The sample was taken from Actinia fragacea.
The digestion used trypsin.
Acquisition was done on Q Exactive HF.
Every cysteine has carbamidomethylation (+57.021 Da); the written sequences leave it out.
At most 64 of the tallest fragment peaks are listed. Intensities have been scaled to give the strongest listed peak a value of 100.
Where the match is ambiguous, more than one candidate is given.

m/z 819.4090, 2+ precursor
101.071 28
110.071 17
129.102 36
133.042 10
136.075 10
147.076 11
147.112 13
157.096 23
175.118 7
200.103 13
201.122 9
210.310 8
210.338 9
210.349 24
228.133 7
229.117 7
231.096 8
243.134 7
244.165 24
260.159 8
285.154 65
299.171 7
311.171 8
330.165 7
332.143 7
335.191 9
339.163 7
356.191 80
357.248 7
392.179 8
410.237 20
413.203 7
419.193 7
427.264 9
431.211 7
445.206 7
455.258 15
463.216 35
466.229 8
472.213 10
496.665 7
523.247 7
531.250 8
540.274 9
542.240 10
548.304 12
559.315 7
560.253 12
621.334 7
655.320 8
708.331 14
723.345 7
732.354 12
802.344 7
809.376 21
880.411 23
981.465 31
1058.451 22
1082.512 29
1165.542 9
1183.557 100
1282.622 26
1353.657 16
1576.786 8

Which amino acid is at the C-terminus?
K = lysine.

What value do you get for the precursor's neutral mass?
Computed: 1636.803 Da. Method: (m/z − 1.00728) × 2.

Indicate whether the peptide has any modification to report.
No reportable modification.

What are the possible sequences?
GVQAVTTTATNQMTSK
Posterior probability: 0.99

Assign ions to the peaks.
147.112 y1 +K; 335.191 y3 +TS; 466.229 y4 +M; 708.331 y6 +NQ; 809.376 y7 +T; 880.411 y8 +A; 981.465 y9 +T; 1082.512 y10 +T; 1183.557 y11 +T; 1282.622 y12 +V; 1353.657 y13 +A; 157.096 b2 +GV; 285.154 b3 +Q; 356.191 b4 +A; 455.258 b5 +V; 1165.542 y11-H2O; 732.354 y14-H2O 2+; 339.163 b4-NH3; 129.102 a2; 427.264 a5; 200.103 internal QA; 201.122 internal VT; 228.133 internal VQ; 299.171 internal VQA; 101.071 immonium Q

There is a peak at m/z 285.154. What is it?
m/z 285.154 represents b3, namely the first 3 residues (GVQ), charge 1+.

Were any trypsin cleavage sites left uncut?
Zero missed sites.